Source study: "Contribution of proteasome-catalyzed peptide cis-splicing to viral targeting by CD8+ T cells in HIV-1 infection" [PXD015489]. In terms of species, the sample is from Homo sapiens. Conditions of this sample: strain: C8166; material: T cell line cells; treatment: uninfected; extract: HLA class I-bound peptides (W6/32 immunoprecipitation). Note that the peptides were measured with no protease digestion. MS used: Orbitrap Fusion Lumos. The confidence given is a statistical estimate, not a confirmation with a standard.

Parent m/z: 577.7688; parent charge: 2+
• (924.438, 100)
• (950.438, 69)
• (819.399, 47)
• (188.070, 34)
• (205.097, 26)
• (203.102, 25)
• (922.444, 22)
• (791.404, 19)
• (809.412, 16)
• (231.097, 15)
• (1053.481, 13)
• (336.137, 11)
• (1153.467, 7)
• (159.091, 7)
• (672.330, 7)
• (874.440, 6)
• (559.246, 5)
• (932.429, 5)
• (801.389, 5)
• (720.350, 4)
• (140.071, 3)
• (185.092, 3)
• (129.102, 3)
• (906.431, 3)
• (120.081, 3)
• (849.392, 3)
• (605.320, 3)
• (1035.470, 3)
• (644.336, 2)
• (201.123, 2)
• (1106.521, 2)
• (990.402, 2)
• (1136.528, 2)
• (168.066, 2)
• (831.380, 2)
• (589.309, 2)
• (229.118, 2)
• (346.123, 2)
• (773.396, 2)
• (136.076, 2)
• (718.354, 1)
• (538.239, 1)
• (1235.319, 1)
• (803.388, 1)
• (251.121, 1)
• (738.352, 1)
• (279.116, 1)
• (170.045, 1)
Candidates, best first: {"TEDGRLFMW": "99%"}
Modifications: none
Calculated monoisotopic mass: 1153.5226 Da
Precursor mass error: +0.4 ppm
Explained intensity: 81%
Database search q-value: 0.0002
Source protein: X-linked retinitis pigmentosa GTPase regulator (RPGR, Q92834)
Species: Homo sapiens
Observed mass: 1153.523 Da
Matched peaks:
120.081,imm F
159.091,imm W
203.102,a2
205.097,y1
231.097,b2
251.121,internal FM-28
279.116,internal FM
336.137,y2
346.123,b3
559.246,b5
644.336,a6
672.330,b6
791.404,a7
801.389,b7-18
809.412,y6
819.399,b7
906.431,y7-18
922.444,a8
924.438,y7
932.429,b8-18
950.438,b8
1035.470,y8-18
1053.481,y8